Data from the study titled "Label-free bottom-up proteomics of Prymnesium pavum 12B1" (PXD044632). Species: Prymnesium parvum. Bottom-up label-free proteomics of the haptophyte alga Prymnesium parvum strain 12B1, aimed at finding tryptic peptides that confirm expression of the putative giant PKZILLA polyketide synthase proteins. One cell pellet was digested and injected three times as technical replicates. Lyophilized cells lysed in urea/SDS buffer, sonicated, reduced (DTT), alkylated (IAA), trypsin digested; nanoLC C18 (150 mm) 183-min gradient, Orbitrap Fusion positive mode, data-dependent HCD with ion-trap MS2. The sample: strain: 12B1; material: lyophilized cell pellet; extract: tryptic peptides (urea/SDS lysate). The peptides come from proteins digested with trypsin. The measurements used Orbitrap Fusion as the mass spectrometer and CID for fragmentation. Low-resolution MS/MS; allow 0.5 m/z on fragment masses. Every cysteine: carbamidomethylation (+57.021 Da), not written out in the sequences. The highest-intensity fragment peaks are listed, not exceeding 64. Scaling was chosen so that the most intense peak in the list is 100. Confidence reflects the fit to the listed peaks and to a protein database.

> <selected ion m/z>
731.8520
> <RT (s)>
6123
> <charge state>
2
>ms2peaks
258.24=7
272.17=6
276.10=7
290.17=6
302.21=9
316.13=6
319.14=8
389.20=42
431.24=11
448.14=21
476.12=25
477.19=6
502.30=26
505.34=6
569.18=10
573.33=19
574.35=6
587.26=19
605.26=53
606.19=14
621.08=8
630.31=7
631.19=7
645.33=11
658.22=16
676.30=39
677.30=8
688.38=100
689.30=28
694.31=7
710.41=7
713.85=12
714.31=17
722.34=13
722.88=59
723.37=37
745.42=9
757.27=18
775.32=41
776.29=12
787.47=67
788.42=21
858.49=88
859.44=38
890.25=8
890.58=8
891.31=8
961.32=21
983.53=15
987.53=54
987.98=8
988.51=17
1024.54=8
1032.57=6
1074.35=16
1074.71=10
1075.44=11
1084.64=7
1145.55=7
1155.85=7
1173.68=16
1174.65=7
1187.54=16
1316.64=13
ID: SSDWEAVDALIEK
ID confidence: 0.99
Close rivals: -
Elemental formula: C64H99N15O24 | Cleavages seen: 10 of 12 | From protein: Beta-lactamase-related domain-containing protein (AB1Y20_010729, A0AB34ISZ5) | Protein's organism: Prymnesium parvum | Neutral mass: 1461.689 Da | Termini: one end was not made by the enzyme | Stretches of unproven order: S1-D3
Fragment assignments: 276.10 (y2), 389.20 (y3), 502.30 (y4), 573.33 (y5), 688.38 (y6), 787.47 (y7), 858.49 (y8), 987.53 (y9), 1173.68 (y10), 290.17 (b3), 476.12 (b4), 605.26 (b5), 676.30 (b6), 775.32 (b7), 890.25 (b8), 961.32 (b9), 1074.35 (b10), 1187.54 (b11), 1316.64 (b12), 258.24 (y2-18), 272.17 (b3-18), 658.22 (b6-18), 757.27 (b7-18), 448.14 (a4), 587.26 (b5-18 or y10(2+)), 722.88 (parent-18(2+)), 477.19 (b4+i), 574.35 (y5+i), 606.19 (b5+i), 677.30 (b6+i), 689.30 (y6+i), 776.29 (b7+i), 788.42 (y7+i), 859.44 (y8+i), 1174.65 (y10+i)